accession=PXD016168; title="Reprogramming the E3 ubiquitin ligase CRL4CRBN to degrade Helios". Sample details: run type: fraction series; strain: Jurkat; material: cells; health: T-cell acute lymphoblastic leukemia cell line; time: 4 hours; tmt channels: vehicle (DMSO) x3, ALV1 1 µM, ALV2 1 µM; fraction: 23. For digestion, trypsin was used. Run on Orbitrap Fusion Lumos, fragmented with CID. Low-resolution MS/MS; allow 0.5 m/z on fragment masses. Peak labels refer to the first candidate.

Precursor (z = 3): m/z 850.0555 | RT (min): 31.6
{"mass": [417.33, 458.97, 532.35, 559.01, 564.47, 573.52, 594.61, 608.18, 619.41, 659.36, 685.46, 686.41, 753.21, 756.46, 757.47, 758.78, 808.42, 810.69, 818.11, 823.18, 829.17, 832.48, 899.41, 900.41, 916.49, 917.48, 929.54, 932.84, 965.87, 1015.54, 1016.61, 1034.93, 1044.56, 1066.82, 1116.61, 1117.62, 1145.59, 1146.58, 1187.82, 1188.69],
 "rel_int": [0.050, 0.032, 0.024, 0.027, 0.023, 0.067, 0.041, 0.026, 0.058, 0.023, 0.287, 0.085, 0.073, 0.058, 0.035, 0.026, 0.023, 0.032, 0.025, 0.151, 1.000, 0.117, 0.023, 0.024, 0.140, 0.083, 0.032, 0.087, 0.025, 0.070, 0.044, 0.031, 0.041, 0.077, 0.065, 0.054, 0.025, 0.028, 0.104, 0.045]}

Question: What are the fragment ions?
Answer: 417.33 = y3 +LER, 532.35 = y4 +D, 619.41 = y5 +S, 756.46 = y6 +H, 916.49 = y7 +C[Carbamidomethyl], 458.97 = y7 2+, 1015.54 = y8 +V, 1116.61 = y9 +T, 559.01 = y9 2+, 594.61 = y10 2+ +A, 810.69 = y14 2+, 932.84 = y16 2+ +PM[Oxidation], 685.46 = b5, 929.54 = b7 +PM[Oxidation], 1044.56 = b8 +D, 1145.59 = b9 +T, 1187.82 = b20 2+, 899.41 = y7-NH3, 686.41 = b5 isotope, 757.47 = y6 isotope, 917.48 = y7 isotope

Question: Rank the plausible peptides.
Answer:
1. [TMT6plex]-AGPTEPM[Oxidation]DTSEATVC[Carbamidomethyl]HSDLER - confident, 99%

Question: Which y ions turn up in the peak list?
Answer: y3, y4, y5, y6, y7, y8, y9, y10, y14 and y16.

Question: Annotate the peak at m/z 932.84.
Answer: Identity of m/z 932.84: y16 2+ - the last 16 residues (PMDTSEATVCHSDLER), charge 2+.

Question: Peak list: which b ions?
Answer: b5, b7, b8, b9 and b20.